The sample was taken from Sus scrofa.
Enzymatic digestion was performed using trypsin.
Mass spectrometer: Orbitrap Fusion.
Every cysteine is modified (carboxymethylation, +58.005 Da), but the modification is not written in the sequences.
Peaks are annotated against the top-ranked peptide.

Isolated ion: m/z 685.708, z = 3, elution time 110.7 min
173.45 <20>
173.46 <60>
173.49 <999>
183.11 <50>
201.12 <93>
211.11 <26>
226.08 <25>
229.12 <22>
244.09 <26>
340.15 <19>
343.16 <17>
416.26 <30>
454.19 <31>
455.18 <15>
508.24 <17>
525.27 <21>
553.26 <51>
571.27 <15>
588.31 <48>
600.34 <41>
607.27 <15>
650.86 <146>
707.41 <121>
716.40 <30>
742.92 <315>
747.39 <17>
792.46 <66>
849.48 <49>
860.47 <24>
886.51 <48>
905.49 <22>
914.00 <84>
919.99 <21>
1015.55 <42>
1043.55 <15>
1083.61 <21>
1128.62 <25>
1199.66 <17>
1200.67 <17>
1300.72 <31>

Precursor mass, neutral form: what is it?
Evaluating 3 × (m/z − 1.00728) gives 2054.102 Da.

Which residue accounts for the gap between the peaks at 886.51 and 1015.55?
With a residue mass of 129.04, glutamate (E) matches the gap of 129.04.

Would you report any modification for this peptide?
No, nothing to report.

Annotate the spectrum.
416.26 = y4, 588.31 = y6 +GD, 716.40 = y7 +K, 886.51 = y9 +GL, 1015.55 = y10 +E, 1199.66 = y12 +AL, 600.34 = y12 2+, 1300.72 = y13 +T, 650.86 = y13 2+, 707.41 = y14 2+ +I, 742.92 = y15 2+ +A, 792.46 = y16 2+ +V, 849.48 = y17 2+ +N, 914.00 = y18 2+ +E, 229.12 = b2 +EV, 571.27 = b5 +ENV, 905.49 = y18-NH3 2+, 211.11 = b2-H2O, 340.15 = b3-H2O, 454.19 = b4-H2O, 553.26 = b5-H2O, 201.12 = a2, 226.08 = internal EN-H2O, 244.09 = internal EN, 343.16 = internal VEN, 1200.67 = y12 isotope

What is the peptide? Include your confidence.
EVENVAITALEGLKGDLAGR (99%)

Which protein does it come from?
Creatine kinase S-type, mitochondrial (CKMT2, A0A8D0TDG9), residues 263 to 282 (not unique: other genes encoding it, 4).

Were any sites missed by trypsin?
The sequence shows 1: after K14.